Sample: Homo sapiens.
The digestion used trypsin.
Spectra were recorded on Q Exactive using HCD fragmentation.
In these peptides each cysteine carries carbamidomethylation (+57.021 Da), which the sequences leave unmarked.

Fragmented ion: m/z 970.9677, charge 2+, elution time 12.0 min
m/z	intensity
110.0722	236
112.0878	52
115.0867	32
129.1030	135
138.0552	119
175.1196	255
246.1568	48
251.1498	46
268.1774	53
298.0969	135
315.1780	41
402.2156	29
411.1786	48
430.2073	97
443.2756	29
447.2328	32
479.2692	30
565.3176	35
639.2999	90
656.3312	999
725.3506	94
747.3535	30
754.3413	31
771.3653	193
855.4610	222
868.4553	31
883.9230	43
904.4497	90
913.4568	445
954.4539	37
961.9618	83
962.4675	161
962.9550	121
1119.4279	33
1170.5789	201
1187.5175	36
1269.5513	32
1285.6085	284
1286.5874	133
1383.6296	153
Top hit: DGTRKPVTDAEN(deam)CHLAR
Probability correct: 99%
Modified residues: deamidation on N12 | Theoretical neutral mass: 1939.9170 Da | Precursor error: +2.0 ppm | Intensity explained: 79% | Protein match: Serotransferrin (TF, Q29443) | Residues the ladder does not order: G2-R4, T8-E11, C13-L15
Assigned peaks:
immonium H: 110.0722
immonium R-NH3: 112.0878
y1: 175.1196
y2: 246.1568
internal HL: 251.1498
internal CH: 298.0969
internal GTR: 315.1780
b4: 430.2073
internal GTRK: 443.2756
y4-NH3: 479.2692
y5-NH3: 639.2999
y5: 656.3312
y6-NH3: 754.3413
y6: 771.3653
b16++: 883.9230
y16-H2O++: 904.4497
y16++: 913.4568
precursor-H2O++: 961.9618
precursor-NH3++: 962.4675
b11: 1170.5789
y10: 1187.5175
y11-NH3: 1269.5513
b12: 1285.6085
y11: 1286.5874
y12: 1383.6296